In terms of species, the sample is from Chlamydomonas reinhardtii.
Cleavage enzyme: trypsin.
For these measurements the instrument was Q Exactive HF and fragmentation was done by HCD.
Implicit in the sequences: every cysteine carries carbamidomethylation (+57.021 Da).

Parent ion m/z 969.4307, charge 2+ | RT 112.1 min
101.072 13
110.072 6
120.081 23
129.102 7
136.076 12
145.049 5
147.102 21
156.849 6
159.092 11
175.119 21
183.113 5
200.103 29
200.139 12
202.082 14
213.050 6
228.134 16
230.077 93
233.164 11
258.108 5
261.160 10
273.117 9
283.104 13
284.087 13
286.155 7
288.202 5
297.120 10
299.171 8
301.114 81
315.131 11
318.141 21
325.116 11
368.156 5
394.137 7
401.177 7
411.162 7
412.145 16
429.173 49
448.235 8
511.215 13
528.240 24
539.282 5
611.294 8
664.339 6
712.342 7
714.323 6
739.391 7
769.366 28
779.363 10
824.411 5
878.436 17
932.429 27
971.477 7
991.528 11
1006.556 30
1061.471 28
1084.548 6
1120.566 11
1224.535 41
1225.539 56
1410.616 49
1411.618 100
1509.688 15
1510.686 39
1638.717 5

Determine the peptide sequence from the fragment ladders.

The precursor has m/z 969.4307 and charge 2+, which gives a neutral mass of 1936.847 Da.

y series, read from the C-terminus, beginning at water plus a proton (19.018):
y1 175.119: +156.101 = R
y2 288.202: +113.083 = L/I
y3 448.235: +160.033 = C(+57.02)
y4 611.294: +163.059 = Y
y5 712.342: +101.048 = T
y6 769.366: +57.024 = G
y7 932.429: +163.063 = Y
y8 1061.471: +129.042 = E
y9 1224.535: +163.064 = Y
y10 1410.616: +186.081 = W
y11 1509.688: +99.072 = V
MH+ minus the last y ion: 428.17 = an unread stretch

b series | from N-terminus | start H+ (1.007):
b2 230.077: +229.070 = a mass that would fit D + N
b3 301.114: +71.037 = A
b4 429.173: +128.059 = Q
b5 528.240: +99.067 = V
b6 714.323: +186.083 = W

From these steps alone: (229.070 Da)AQVWYEYGTYCLR. Read L as L or I.

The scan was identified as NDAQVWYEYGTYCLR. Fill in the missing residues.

229.070 Da is ND, whose residues add up to 229.070.
Calculated mass 1936.841 Da; observed 1936.847 Da.

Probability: 99%
Peaks accounted for:
b2: 230.077
b3: 301.114
y9 13C: 1225.539
b4: 429.173
y10: 1410.616
y9: 1224.535
int. AQ: 200.103
y8: 1061.471
y6: 769.366
y7: 932.429
b5: 528.240
y1: 175.119
int. QV: 228.134
b4-NH3: 412.145
y11: 1509.688
a2: 202.082
immonium Q: 101.072
b5-NH3: 511.215
b3-NH3: 284.087
b3-H2O: 283.104
immonium Y: 136.076
int. QV-CO: 200.139
immonium W: 159.092
int. DAQ: 315.131
a3: 273.117
int. AQV: 299.171
y3: 448.235
y4: 611.294
int. VW: 286.155
b4-H2O: 411.162
a4: 401.177
y5: 712.342
b6: 714.323
b2-NH3: 213.050
y2: 288.202